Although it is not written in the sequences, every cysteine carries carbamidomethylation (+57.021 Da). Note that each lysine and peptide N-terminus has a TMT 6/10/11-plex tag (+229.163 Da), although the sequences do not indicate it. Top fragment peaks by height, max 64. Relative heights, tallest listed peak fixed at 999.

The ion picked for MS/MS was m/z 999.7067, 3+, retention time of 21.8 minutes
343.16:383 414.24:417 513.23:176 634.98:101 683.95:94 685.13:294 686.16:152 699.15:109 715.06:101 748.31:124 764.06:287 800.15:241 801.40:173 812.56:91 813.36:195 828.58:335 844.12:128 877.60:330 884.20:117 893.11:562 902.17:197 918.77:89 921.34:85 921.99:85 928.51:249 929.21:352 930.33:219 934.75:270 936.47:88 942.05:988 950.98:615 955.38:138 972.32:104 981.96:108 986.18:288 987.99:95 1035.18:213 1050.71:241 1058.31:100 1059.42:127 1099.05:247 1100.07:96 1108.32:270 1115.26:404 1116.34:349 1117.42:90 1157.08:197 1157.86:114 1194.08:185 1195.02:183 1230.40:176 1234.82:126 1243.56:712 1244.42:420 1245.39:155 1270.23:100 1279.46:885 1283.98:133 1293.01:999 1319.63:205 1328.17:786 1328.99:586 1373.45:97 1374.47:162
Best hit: EHYS(ph)DS(ph)EEEEEEGEEDGDVAPAR (toss-up) / EHY(ph)S(ph)DSEEEEEEGEEDGDVAPAR (long shot) / EHY(ph)SDS(ph)EEEEEEGEEDGDVAPAR (long shot)
These differ only in where the modification sits.
Species: Mus musculus
Observed mass: 2996.098 Da
Labelled peaks, assuming the first: 343.16 = y3, 414.24 = y4, 513.23 = y5, 685.13 = y7, 686.16 = y7 isotope, 699.15 = b9-H3PO4++, 748.31 = b9++, 800.15 = y8, 812.56 = b10++, 828.58 = b11-H3PO4++, 877.60 = b11++, 893.11 = b12-H3PO4++, 921.34 = b13-H3PO4++, 929.21 = y9, 930.33 = y9 isotope, 942.05 = b12++, 1035.18 = b14++, 1058.31 = y10, 1108.32 = b6, 1115.26 = y11, 1116.34 = y11 isotope, 1157.08 = b16++, 1194.08 = b18-H3PO4++, 1243.56 = b19-H3PO4++, 1328.17 = b20++, 1373.45 = y13

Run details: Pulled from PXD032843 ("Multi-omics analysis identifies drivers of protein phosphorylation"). Material from Mus musculus was analysed. Conditions of this sample: strain: Collaborative Cross strains (mixed in multiplex); material: liver; treatment: fasted 6 hours; extract: Fe-NTA phosphopeptide enrichment; multiplexed samples: male and female mice of 58 Collaborative Cross strains plus pooled reference. Cleavage enzyme: trypsin. Which fragmentation method? CID. Expect fragment mass errors of up to 0.5 m/z.